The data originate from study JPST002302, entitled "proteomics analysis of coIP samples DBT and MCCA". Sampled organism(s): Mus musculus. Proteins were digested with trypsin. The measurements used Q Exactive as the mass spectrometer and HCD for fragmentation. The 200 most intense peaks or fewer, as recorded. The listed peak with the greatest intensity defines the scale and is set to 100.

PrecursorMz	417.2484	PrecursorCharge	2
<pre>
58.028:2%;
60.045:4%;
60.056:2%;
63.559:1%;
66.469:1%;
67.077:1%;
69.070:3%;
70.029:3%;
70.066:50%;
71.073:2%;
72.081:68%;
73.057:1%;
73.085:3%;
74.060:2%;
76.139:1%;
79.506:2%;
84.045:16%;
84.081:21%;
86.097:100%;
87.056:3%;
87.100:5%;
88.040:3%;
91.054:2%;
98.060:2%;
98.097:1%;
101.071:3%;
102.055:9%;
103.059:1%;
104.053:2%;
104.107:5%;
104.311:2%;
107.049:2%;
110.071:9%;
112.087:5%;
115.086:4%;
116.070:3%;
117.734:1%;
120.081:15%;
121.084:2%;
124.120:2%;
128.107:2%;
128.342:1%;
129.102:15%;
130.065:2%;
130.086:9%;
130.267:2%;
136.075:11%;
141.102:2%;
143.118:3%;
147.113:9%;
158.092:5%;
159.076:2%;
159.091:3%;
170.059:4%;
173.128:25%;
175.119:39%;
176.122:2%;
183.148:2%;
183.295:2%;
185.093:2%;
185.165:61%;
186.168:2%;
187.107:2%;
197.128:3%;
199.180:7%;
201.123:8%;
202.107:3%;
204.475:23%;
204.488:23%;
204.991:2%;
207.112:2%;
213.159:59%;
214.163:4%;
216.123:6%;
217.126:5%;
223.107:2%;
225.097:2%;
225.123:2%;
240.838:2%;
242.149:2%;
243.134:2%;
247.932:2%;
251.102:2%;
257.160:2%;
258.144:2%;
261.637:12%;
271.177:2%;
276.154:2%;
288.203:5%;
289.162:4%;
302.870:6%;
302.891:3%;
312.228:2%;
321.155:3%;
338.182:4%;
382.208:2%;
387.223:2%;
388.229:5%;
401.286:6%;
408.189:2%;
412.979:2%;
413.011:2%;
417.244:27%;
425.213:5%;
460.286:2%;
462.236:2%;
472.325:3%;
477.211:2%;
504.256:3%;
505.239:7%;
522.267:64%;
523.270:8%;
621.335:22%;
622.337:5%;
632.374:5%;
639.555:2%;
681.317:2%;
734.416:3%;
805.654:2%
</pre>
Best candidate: VLVPSYR
ID confidence: 0.99
Calculated mass: 832.4807 Da
Share of listed intensity explained: 62%
Bond coverage: 6 of 6
Protein: LIM domain only 7 (Lmo7, A0AAQ4VMW3)
Location: 576-582
Species: Mus musculus
Observed mass: 832.482 Da
Order not shown by the fragments: none
Peaks accounted for: 60.045 = immonium S, 70.066 = immonium P, 72.081 = immonium V, 73.085 = immonium V isotope, 86.097 = immonium L/I, 87.100 = immonium L/I isotope, 112.087 = immonium R-NH3, 136.075 = immonium Y, 158.092 = y1-NH3, 175.119 = y1, 176.122 = y1 isotope, 185.093 = int. PS, 185.165 = a2, 186.168 = a2 isotope, 197.128 = int. VP, 213.159 = b2, 214.163 = b2 isotope, 223.107 = int. SY-CO, 251.102 = int. SY, 261.637 = y4^2, 312.228 = b3, 321.155 = y2-NH3, 338.182 = y2, 408.189 = y3-NH3, 417.244 = parent^2, 425.213 = y3, 504.256 = y4-H2O, 505.239 = y4-NH3, 522.267 = y4, 523.270 = y4 isotope, 621.335 = y5, 622.337 = y5 isotope, 734.416 = y6